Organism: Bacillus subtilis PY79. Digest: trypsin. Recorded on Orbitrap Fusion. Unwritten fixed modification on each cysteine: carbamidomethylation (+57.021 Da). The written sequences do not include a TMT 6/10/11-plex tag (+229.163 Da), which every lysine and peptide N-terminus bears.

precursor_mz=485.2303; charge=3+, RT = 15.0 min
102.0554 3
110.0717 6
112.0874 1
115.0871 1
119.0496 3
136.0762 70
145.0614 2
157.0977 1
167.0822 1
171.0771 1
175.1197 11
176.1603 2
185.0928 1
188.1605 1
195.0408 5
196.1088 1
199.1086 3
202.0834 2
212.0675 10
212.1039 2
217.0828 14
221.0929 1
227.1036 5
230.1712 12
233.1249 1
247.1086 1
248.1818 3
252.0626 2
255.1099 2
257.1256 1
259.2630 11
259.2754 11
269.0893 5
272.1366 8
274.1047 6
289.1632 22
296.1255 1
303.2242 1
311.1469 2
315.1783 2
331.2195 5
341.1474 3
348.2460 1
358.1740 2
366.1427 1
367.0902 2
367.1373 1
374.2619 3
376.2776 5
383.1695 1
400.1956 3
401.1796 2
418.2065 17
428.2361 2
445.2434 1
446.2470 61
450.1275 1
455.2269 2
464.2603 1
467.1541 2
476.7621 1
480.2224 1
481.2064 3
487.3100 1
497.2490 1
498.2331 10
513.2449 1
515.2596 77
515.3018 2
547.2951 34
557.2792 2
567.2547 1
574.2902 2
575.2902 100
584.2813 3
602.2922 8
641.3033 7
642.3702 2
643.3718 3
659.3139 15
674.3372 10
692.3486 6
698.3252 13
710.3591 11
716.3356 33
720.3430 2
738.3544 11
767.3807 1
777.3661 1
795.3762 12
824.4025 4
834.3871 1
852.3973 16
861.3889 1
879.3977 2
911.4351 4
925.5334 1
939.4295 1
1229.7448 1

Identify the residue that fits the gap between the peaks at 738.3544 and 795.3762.
Gap: 57.0218 | Match: glycine (G) | Residue mass: 57.0215

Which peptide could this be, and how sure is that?
TDEYGGSPENR (0.99)

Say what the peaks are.
imm(E) at 102.0554 | imm(R-NH3) at 112.0874 | imm(Y) at 136.0762 | int. GS at 145.0614 | int. SP-CO at 157.0977 | int. SP-H2O at 167.0822 | y1 at 175.1197 | int. SP at 185.0928 | int. PE-CO at 199.1086 | int. GGS at 202.0834 | int. YG at 221.0929 | int. PE at 227.1036 | cleaved tag at 230.1712 | y2-NH3 at 272.1366 | y2 at 289.1632 | a1 at 303.2242 | b1 at 331.2195 | int. PEN at 341.1474 | y3-H2O at 400.1956 | y3-NH3 at 401.1796 | y3 at 418.2065 | b2-H2O at 428.2361 | b2 at 446.2470 | y4-H2O at 497.2490 | y4-NH3 at 498.2331 | y4 at 515.2596 | a3 at 547.2951 | b3-H2O at 557.2792 | b3 at 575.2902 | y5-H2O at 584.2813 | y5 at 602.2922 | y6-H2O at 641.3033 | y6 at 659.3139 | y7-H2O at 698.3252 | a4 at 710.3591 | y7 at 716.3356 | b4-H2O at 720.3430 | b4 at 738.3544 | a5 at 767.3807 | b5-H2O at 777.3661 | b5 at 795.3762 | a6 at 824.4025 | b6-H2O at 834.3871 | b6 at 852.3973 | y8-H2O at 861.3889 | y8 at 879.3977 | a7 at 911.4351 | b7 at 939.4295

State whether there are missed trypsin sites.
No.

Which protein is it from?
NADPH dehydrogenase (namA, P54550), residues 183 to 193.

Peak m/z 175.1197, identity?
Peak m/z 175.1197 -> y1: the last residue (R), charge 1+.

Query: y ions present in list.
y1, y2, y3, y4, y5, y6, y7 and y8.